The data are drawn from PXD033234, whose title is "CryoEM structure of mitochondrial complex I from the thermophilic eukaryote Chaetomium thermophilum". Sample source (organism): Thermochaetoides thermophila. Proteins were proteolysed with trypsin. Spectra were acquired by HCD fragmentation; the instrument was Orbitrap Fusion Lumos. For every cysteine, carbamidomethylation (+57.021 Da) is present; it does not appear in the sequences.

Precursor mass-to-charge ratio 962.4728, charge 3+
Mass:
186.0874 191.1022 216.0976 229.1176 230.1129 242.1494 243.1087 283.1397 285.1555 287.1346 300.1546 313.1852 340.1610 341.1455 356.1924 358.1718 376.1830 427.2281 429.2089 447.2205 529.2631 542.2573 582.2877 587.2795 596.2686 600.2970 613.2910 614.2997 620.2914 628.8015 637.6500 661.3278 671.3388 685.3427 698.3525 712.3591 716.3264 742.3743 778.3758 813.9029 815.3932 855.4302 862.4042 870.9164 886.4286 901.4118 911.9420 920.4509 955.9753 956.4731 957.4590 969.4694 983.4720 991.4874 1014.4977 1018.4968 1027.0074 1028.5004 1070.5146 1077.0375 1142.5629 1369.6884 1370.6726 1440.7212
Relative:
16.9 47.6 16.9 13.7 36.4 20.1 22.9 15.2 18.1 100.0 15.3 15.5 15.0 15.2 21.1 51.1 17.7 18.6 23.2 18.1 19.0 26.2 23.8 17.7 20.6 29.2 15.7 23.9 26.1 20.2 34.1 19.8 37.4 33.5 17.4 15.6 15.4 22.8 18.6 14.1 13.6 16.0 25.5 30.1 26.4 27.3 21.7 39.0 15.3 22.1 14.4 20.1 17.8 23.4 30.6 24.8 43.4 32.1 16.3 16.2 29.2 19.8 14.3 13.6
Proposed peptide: WTNGKQGEIQNLADANVAAAVESAAAGGTA 99%
Formula: C121H193N37O45
Explained intensity: 71%
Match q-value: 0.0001
Protein: Cytochrome b-c1 complex subunit 2, mitochondrial (CTHT_0007240, G0RYM7)
Residues: 524-553
Neutral mass: 2884.397 Da
Stretches of unproven order: W1-E8, V21-A24, A26-G28, T29-A30
Peak annotations:
- 186.0874: QG internal
- 191.1022: y2
- 216.0976: TN internal
- 229.1176: VE internal
- 230.1129: y3-H2O
- 242.1494: IQ internal
- 243.1087: QN internal
- 285.1555: ANV internal
- 287.1346: y4-H2O
- 300.1546: GEI internal
- 313.1852: VAAA internal
- 356.1924: IQN internal
- 358.1718: y5-H2O
- 376.1830: y5
- 427.2281: QNLA internal
- 429.2089: y6-H2O
- 447.2205: y6
- 587.2795: y8-H2O
- 620.2914: b11-NH3^2
- 628.8015: b11^2
- 685.3427: b12^2
- 712.3591: b13-NH3^2
- 716.3264: y9-H2O
- 778.3758: b14^2
- 813.9029: b15^2
- 815.3932: y10-H2O
- 862.4042: b16-NH3^2
- 870.9164: b16^2
- 886.4286: y11-H2O
- 901.4118: b8
- 911.9420: b17-NH3^2
- 920.4509: b17^2
- 955.9753: b18^2
- 956.4731: prec-H2O^3
- 957.4590: y12-H2O
- 991.4874: b19^2
- 1014.4977: b9
- 1018.4968: b20-NH3^2
- 1027.0074: b20^2
- 1028.5004: y13-H2O
- 1142.5629: b10
- 1369.6884: b12
- 1440.7212: b13